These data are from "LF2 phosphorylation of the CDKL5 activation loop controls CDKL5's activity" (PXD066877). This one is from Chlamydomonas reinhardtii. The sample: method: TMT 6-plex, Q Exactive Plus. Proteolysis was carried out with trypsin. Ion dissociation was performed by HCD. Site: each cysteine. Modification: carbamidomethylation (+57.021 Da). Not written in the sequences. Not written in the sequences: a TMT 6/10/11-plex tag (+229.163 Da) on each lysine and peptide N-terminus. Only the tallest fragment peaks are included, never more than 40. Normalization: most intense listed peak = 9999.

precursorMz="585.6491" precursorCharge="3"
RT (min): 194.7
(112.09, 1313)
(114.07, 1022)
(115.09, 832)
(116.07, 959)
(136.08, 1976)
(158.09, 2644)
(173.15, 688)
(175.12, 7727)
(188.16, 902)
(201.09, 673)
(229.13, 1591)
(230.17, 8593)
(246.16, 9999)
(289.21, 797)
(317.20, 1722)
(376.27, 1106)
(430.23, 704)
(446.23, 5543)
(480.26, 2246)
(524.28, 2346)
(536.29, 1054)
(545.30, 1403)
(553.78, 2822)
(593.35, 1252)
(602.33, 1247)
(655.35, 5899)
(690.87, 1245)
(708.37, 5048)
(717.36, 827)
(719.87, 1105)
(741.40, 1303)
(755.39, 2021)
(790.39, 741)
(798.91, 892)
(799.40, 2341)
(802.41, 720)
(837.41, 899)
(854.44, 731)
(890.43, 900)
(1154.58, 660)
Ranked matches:
1. SYLDEKDAEAR (very strong, 99%)
Modified residues: only the fixed ones
Chemical formula: C70[13C]8H125N17[15N]2O26
Mass error: +0.1 ppm
Matched intensity: 77%
Protein's organism: Chlamydomonas reinhardtii
Observed mass: 1753.925 Da
Labelled peaks:
(112.09, 1313) (immonium R-NH3)
(114.07, 1022) (?)
(115.09, 832) (?)
(116.07, 959) (?)
(136.08, 1976) (immonium Y)
(158.09, 2644) (y1-NH3)
(173.15, 688) (?)
(175.12, 7727) (y1)
(188.16, 902) (?)
(201.09, 673) (internal-AE)
(229.13, 1591) (y2-NH3)
(230.17, 8593) (whole tag)
(246.16, 9999) (y2)
(289.21, 797) (a1)
(317.20, 1722) (b1)
(376.27, 1106) (?)
(430.23, 704) (?)
(446.23, 5543) (y4)
(480.26, 2246) (b2)
(524.28, 2346) (y7++)
(536.29, 1054) (?)
(545.30, 1403) (?)
(553.78, 2822) (?)
(593.35, 1252) (b3)
(602.33, 1247) (internal-DEK)
(655.35, 5899) (b7++)
(690.87, 1245) (b8++)
(708.37, 5048) (b4)
(717.36, 827) (internal-DEKD)
(719.87, 1105) (y10++)
(741.40, 1303) (?)
(755.39, 2021) (b9++)
(790.39, 741) (?)
(798.91, 892) (?)
(799.40, 2341) (?)
(802.41, 720) (?)
(837.41, 899) (b5)
(854.44, 731) (?)
(890.43, 900) (?)
(1154.58, 660) (?)